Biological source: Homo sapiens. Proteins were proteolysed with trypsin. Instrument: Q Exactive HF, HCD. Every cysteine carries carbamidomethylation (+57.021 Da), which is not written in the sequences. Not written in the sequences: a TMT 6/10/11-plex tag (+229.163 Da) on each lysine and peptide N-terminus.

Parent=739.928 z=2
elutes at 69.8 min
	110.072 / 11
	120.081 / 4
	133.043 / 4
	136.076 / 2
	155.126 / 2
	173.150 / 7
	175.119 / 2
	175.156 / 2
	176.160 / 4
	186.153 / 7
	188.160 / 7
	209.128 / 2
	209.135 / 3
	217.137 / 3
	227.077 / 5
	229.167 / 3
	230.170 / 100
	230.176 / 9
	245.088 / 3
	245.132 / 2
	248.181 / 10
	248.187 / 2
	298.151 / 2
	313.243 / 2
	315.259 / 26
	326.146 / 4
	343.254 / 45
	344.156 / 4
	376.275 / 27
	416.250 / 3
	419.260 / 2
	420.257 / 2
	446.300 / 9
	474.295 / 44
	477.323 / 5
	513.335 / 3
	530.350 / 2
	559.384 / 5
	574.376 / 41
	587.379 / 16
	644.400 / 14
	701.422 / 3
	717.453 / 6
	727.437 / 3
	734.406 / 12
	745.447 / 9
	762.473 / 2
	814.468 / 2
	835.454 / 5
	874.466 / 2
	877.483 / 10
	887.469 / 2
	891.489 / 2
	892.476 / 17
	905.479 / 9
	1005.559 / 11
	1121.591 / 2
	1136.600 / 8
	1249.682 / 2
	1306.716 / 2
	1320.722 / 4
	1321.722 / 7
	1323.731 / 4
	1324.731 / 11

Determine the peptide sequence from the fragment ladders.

The precursor has m/z 739.928 and charge 2+, which gives a neutral mass of 1477.841 Da.

With water plus a proton (19.018) as the starting point, the y ladder from the C-terminus reads:
y1 376.275: +357.257 = K(+229.16)
y2 477.323: +101.048 = T
y3 574.376: +97.053 = P
y4 734.406: +160.030 = C(+57.02)
y5 835.454: +101.048 = T
y6 892.476: +57.022 = G
y7 1005.559: +113.083 = L/I
y8 1136.600: +131.041 = M
From the end of the y ladder to the whole peptide (MH+): 342.25 = L/I with the terminal +229.16

Stepping through the b ions from the N-terminus, beginning from a proton (1.007):
b1 343.254: +342.247 = L/I with the terminal +229.16
b2 474.295: +131.041 = M
b3 587.379: +113.084 = L/I
b4 644.400: +57.021 = G
b5 745.447: +101.047 = T
b6 905.479: +160.032 = C(+57.02)
What remains between the final b ion and the whole peptide (MH+, less water)? 555.36 = a gap, not read here

The peptide comes out as LMLGTCPTK, calculated mass 1477.840 Da. The masses do not tell L from I, so that choice is not read from the ladders.

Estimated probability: 99%
Peak labels:
* 133.043 = immonium C(cam)
* 217.137 = ML-CO internal
* 230.170 = whole tag
* 245.132 = ML internal
* 315.259 = a1
* 343.254 = b1
* 376.275 = y1
* 446.300 = a2
* 474.295 = b2
* 477.323 = y2
* 559.384 = a3
* 574.376 = y3
* 587.379 = b3
* 644.400 = b4
* 717.453 = a5
* 727.437 = b5-H2O
* 734.406 = y4
* 745.447 = b5
* 835.454 = y5
* 874.466 = y6-H2O
* 877.483 = a6
* 887.469 = b6-H2O
* 892.476 = y6
* 905.479 = b6
* 1005.559 = y7
* 1136.600 = y8